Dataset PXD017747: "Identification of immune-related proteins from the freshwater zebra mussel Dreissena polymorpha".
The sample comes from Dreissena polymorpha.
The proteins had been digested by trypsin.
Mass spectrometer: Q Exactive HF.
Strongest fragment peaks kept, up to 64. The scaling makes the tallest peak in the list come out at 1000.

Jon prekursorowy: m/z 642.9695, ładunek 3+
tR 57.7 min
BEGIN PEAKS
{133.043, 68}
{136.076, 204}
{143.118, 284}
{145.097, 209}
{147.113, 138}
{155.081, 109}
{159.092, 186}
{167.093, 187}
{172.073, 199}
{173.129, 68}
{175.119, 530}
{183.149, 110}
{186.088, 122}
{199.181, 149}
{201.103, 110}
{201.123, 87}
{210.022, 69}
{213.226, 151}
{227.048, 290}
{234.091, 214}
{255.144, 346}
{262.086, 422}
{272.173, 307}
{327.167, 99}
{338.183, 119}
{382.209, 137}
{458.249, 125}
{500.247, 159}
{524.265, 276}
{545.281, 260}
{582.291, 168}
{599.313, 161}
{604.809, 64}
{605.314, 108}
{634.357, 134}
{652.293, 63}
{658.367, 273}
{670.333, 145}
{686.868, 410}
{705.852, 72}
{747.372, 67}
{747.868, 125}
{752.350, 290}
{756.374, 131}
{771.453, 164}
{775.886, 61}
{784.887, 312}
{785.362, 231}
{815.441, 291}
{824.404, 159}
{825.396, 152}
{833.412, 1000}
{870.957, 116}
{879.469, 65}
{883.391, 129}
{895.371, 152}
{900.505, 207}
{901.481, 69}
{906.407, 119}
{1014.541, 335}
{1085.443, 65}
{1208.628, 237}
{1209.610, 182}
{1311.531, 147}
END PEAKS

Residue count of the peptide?
Length: 16 residues.

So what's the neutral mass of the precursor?
That works out to 1925.887 Da: (m/z − 1.00728) × 3.

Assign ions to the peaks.
y1 +R at 175.119, y2 +P at 272.173, y3 +W at 458.249, y4 +S at 545.281, y5 +I at 658.367, y6 +I at 771.453, y7 +E at 900.505, y8 +N at 1014.541, y9 +H[Carbamidomethyl] at 1208.628, y9 2+ at 604.809, y10 2+ +M at 670.333, y11 2+ +A at 705.852, y12 2+ +T at 756.374, y13 2+ +G at 784.887, y14 2+ +P at 833.412, b2 +TC[Carbamidomethyl] at 262.086, y2-NH3 at 255.144, y12-H2O 2+ at 747.372, y12-NH3 2+ at 747.868, y13-H2O 2+ at 775.886, y14-H2O 2+ at 824.404, a2 at 234.091, internal PG at 155.081, internal IS-CO at 173.129, internal IS at 201.123, internal PGTA at 327.167, immonium C(cam) at 133.043, immonium W at 159.092

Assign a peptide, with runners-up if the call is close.
TC[Carbamidomethyl]PGTAMH[Carbamidomethyl]NEIISWPR - 90%